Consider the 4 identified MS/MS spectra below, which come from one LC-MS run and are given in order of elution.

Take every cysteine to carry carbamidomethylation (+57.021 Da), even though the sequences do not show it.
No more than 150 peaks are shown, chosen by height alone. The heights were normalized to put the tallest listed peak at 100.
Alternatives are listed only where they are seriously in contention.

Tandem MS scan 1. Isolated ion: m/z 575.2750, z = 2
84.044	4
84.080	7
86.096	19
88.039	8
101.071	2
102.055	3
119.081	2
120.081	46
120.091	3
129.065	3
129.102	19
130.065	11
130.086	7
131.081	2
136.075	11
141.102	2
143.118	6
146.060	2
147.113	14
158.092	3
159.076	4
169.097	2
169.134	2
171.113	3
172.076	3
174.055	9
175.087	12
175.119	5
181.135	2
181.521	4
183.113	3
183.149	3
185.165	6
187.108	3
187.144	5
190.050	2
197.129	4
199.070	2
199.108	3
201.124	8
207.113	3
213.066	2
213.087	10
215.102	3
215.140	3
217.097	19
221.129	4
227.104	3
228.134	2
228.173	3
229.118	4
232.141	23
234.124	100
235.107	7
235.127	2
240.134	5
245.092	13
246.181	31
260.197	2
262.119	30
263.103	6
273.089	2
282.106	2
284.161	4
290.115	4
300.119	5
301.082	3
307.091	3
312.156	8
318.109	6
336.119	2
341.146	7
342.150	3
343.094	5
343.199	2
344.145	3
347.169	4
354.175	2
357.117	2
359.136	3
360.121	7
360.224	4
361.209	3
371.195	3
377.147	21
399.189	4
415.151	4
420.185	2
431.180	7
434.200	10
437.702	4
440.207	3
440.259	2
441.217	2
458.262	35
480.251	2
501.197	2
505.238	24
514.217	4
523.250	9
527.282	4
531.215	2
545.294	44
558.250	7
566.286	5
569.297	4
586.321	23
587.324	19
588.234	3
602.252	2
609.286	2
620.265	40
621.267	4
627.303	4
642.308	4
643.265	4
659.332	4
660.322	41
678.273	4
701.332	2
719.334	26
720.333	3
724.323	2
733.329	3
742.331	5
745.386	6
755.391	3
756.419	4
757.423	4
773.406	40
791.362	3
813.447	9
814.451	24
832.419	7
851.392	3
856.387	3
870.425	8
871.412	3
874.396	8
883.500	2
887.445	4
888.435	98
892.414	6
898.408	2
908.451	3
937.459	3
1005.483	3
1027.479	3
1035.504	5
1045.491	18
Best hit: NFDLN(deam)SPDVK - near certain, 99%
Theoretical neutral mass: 1148.5350 Da | Precursor error: +0.4 ppm | Backbone bonds with an ion: 9 of 9 | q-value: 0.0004
Assignments:
| m/z | ion |
|---|---|
| 84.080 | immonium K-NH3 |
| 86.096 | immonium L/I |
| 88.039 | immonium D |
| 120.081 | immonium F |
| 129.102 | y1-H2O |
| 130.086 | y1-NH3 |
| 147.113 | y1 |
| 187.108 | internal DV-CO |
| 201.124 | internal DL-CO |
| 213.087 | internal PD |
| 215.102 | internal DV |
| 228.173 | y2-H2O |
| 229.118 | internal DL |
| 234.124 | a2 |
| 235.107 | internal FD-CO |
| 235.127 | a2 M+1 |
| 245.092 | b2-NH3 |
| 246.181 | y2 |
| 262.119 | b2 |
| 263.103 | internal FD |
| 282.106 | internal N(deam)SP-H2O |
| 300.119 | internal N(deam)SP |
| 312.156 | internal PDV |
| 343.199 | y3-H2O |
| 344.145 | internal DLN(deam) |
| 359.136 | b3-H2O |
| 360.121 | b3-NH3 |
| 361.209 | y3 |
| 377.147 | b3 |
| 399.189 | internal SPDV |
| 431.180 | internal DLN(deam)S |
| 458.262 | y4 |
| 527.282 | y5-H2O |
| 545.294 | y5 |
| 588.234 | b5-NH3 |
| 642.308 | y6-H2O |
| 660.322 | y6 |
| 755.391 | y7-H2O |
| 773.406 | y7 |
| 870.425 | y8-H2O |
| 871.412 | y8-NH3 |
| 888.435 | y8 |
| 1035.504 | y9 |

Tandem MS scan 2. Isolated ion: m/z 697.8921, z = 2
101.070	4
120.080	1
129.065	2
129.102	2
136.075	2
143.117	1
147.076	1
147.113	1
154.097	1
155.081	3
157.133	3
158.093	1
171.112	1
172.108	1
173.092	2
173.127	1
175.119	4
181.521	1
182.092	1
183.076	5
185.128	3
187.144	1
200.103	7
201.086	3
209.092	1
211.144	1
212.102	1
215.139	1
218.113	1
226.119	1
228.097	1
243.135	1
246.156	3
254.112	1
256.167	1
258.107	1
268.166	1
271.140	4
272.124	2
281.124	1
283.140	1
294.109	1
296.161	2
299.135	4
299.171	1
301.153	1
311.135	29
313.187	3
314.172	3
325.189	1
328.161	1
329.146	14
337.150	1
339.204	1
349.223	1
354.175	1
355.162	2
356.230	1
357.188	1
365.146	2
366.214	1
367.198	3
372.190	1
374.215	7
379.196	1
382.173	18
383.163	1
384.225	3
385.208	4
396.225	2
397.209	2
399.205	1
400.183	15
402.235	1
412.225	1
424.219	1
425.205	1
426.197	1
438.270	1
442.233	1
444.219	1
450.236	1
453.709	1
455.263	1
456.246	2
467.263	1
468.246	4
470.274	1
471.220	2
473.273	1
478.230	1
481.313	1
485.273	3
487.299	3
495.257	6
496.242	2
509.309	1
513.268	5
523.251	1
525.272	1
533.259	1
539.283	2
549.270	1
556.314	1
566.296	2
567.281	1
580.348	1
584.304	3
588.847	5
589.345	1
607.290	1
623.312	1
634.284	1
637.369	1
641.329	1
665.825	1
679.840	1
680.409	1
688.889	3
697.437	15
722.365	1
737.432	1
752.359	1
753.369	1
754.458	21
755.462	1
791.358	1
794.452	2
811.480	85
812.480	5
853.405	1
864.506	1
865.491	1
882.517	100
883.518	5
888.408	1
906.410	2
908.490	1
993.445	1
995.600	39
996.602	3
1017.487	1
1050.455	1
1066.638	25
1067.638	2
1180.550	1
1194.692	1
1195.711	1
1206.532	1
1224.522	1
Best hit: Q(deam)AQALAGGPLIQAR - very likely, 90% or QAQ(deam)ALAGGPLIQAR - long shot, 10%
Theoretical neutral mass: 1393.7678 Da | Precursor error: +1.4 ppm | Backbone bonds with an ion: 10 of 13 | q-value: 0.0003
Assignments for the first candidate:
| m/z | ion |
|---|---|
| 101.070 | immonium Q |
| 129.065 | internal AG |
| 155.081 | internal GP |
| 157.133 | internal AL-CO |
| 158.093 | y1-NH3 |
| 172.108 | internal AQ-CO |
| 173.092 | a2 |
| 175.119 | y1 |
| 183.076 | b2-H2O |
| 185.128 | internal AL |
| 200.103 | internal AQ |
| 201.086 | b2 |
| 211.144 | internal PL |
| 212.102 | internal GGP |
| 246.156 | y2 |
| 256.167 | internal ALA |
| 268.166 | internal GPL |
| 271.140 | internal AQA |
| 283.140 | internal AGGP |
| 299.171 | internal LAGG |
| 301.153 | a3 |
| 311.135 | b3-H2O |
| 313.187 | internal QAL |
| 325.189 | internal GGPL |
| 329.146 | b3 |
| 357.188 | y3-NH3 |
| 372.190 | a4 |
| 374.215 | y3 |
| 382.173 | b4-H2O |
| 384.225 | internal AQAL |
| 400.183 | b4 |
| 470.274 | y4-NH3 |
| 485.273 | a5 |
| 487.299 | y4 |
| 495.257 | b5-H2O |
| 496.242 | b5-NH3 |
| 513.268 | b5 |
| 566.296 | b6-H2O |
| 567.281 | b6-NH3 |
| 584.304 | b6 |
| 623.312 | b7-H2O |
| 641.329 | b7 |
| 680.409 | y6-NH3 |
| 688.889 | prec-H2O^2+ |
| 737.432 | y7-NH3 |
| 754.458 | y7 |
| 755.462 | y7 M+1 |
| 794.452 | y8-NH3 |
| 811.480 | y8 |
| 812.480 | y8 M+1 |
| 865.491 | y9-NH3 |
| 882.517 | y9 |
| 883.518 | y9 M+1 |
| 908.490 | b10 |
| 995.600 | y10 |
| 996.602 | y10 M+1 |
| 1066.638 | y11 |
| 1067.638 | y11 M+1 |
| 1194.692 | y12 |

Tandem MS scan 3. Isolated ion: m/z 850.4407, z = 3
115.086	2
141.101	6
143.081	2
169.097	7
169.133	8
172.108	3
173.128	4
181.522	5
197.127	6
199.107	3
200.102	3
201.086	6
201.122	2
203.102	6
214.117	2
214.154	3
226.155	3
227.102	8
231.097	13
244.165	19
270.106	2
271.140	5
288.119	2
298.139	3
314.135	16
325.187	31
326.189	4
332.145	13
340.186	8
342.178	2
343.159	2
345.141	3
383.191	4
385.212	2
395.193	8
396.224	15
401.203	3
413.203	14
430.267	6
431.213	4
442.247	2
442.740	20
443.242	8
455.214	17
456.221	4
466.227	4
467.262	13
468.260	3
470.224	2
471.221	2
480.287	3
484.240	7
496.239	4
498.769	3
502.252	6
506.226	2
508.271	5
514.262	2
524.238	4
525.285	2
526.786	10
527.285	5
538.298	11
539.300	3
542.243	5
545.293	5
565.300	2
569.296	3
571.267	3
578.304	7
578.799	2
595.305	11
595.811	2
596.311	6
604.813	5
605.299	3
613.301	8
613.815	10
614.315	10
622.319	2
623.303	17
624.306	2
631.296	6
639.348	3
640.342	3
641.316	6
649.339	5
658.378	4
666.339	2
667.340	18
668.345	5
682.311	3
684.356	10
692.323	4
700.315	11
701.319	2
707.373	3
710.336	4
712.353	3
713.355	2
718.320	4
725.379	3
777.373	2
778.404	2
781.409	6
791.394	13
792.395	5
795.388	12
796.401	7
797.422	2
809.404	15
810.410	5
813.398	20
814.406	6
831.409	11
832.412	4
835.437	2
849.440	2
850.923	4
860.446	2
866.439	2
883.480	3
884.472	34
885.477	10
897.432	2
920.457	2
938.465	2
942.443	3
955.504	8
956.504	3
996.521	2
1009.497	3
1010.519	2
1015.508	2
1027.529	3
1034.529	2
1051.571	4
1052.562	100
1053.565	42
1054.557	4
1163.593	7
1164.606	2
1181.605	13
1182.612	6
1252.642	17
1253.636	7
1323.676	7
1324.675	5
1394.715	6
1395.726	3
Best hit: TETVAESIPVQAAAEPAPEIN(deam)SVPK - near certain, 99%
Theoretical neutral mass: 2548.2908 Da | Precursor error: +3.7 ppm | Backbone bonds with an ion: 19 of 24 | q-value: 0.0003
Assignments:
| m/z | ion |
|---|---|
| 115.086 | internal AA-CO |
| 141.101 | internal PA-CO |
| 143.081 | internal AA |
| 169.097 | internal PA |
| 169.133 | internal PV-CO |
| 172.108 | internal QA-CO |
| 173.128 | internal TV-CO |
| 197.127 | internal PV |
| 199.107 | internal EP-CO |
| 200.102 | internal QA |
| 201.086 | internal AE |
| 201.122 | internal TV |
| 203.102 | a2 |
| 214.117 | internal AAA |
| 226.155 | y2-H2O |
| 227.102 | internal EP |
| 231.097 | b2 |
| 244.165 | y2 |
| 270.106 | internal AES-H2O |
| 271.140 | internal QAA |
| 288.119 | internal AES |
| 298.139 | internal AEP |
| 314.135 | b3-H2O |
| 325.187 | internal PVQ |
| 326.189 | internal PVQ M+1 |
| 332.145 | b3 |
| 340.186 | internal PEI |
| 342.178 | internal QAAA |
| 343.159 | internal AAAE |
| 385.212 | y7-H2O^2+ |
| 395.193 | internal EPAP |
| 396.224 | internal PVQA |
| 401.203 | internal ETVA |
| 413.203 | b4-H2O |
| 430.267 | y4 |
| 431.213 | b4 |
| 442.740 | y8^2+ |
| 443.242 | y8^2+ M+1 |
| 455.214 | internal PEIN(deam) |
| 456.221 | internal PEIN(deam) M+1 |
| 467.262 | internal PVQAA |
| 484.240 | b5-H2O |
| 502.252 | b5 |
| 526.786 | y10^2+ |
| 527.285 | y10^2+ M+1 |
| 538.298 | internal PVQAAA |
| 539.300 | internal PVQAAA M+1 |
| 542.243 | internal PEIN(deam)S |
| 545.293 | y5 |
| 623.303 | internal PAPEIN(deam) |
| 624.306 | internal PAPEIN(deam) M+1 |
| 631.296 | b6 |
| 641.316 | internal PEIN(deam)SV |
| 658.378 | y6 |
| 700.315 | b7-H2O |
| 701.319 | b7-H2O M+1 |
| 718.320 | b7 |
| 813.398 | b8-H2O |
| 814.406 | b8-H2O M+1 |
| 831.409 | b8 |
| 832.412 | b8 M+1 |
| 884.472 | y8 |
| 885.477 | y8 M+1 |
| 955.504 | y9 |
| 956.504 | y9 M+1 |
| 1027.529 | b10 |
| 1052.562 | y10 |
| 1053.565 | y10 M+1 |
| 1163.593 | y11-H2O |
| 1164.606 | y11-H2O M+1 |
| 1181.605 | y11 |
| 1182.612 | y11 M+1 |
| 1252.642 | y12 |
| 1253.636 | y12 M+1 |
| 1323.676 | y13 |
| 1324.675 | y13 M+1 |
| 1394.715 | y14 |
| 1395.726 | y14 M+1 |

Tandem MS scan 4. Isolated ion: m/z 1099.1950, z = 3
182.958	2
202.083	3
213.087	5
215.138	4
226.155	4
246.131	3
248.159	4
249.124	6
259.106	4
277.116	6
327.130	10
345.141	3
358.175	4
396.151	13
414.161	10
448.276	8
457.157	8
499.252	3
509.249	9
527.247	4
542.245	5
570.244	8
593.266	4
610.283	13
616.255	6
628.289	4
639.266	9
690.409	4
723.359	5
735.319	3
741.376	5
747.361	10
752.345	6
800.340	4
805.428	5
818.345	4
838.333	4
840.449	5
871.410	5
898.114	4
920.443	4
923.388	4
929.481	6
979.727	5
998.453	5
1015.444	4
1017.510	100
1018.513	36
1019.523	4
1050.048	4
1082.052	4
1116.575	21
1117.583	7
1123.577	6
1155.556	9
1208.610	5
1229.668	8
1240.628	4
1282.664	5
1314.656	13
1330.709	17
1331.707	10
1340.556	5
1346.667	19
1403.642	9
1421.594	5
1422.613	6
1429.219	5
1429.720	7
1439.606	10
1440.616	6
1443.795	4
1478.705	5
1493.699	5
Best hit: AADSSTTTTSQSSDVPNNSITLVPDDEISITK isolated at M+1 - very likely, 85%
Theoretical neutral mass: 3293.5634 Da | Backbone bonds with an ion: 15 of 31 | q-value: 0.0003
Assignments:
| m/z | ion |
|---|---|
| 202.083 | internal NS |
| 213.087 | internal PD |
| 215.138 | internal IT |
| 248.159 | y2 |
| 327.130 | b4-H2O |
| 345.141 | b4 |
| 414.161 | b5-H2O |
| 448.276 | y4 |
| 457.157 | internal PDDE |
| 509.249 | y9^2+ |
| 570.244 | internal PDDEI |
| 616.255 | b7-H2O |
| 690.409 | y6 |
| 735.319 | b8 |
| 805.428 | y7 |
| 818.345 | b9-H2O |
| 920.443 | y8 |
| 923.388 | b10 |
| 1017.510 | y9 |
| 1018.513 | y9 M+1 |
| 1019.523 | y9 M+2 |
| 1116.575 | y10 |
| 1117.583 | y10 M+1 |
| 1229.668 | y11 |
| 1330.709 | y12 |
| 1331.707 | y12 M+1 |
| 1340.556 | b14 |
| 1421.594 | b15-H2O |
| 1422.613 | b15-NH3 |
| 1439.606 | b15 |
| 1440.616 | b15 M+1 |
| 1443.795 | y13 |

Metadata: Source organism: Lathyrus oleraceus. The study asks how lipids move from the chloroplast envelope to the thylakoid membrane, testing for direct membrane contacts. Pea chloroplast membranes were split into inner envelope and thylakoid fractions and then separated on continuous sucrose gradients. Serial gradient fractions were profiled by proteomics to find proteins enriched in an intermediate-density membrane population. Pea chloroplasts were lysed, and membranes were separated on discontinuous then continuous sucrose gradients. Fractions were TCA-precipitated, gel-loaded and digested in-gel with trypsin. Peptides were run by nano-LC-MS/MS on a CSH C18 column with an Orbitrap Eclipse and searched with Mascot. Conditions of this sample: material: chloroplast membrane fraction; extract: sucrose gradient membrane fraction, in-gel tryptic digest. Digestion of the proteins employed trypsin. The experiment used Orbitrap Eclipse as its mass spectrometer.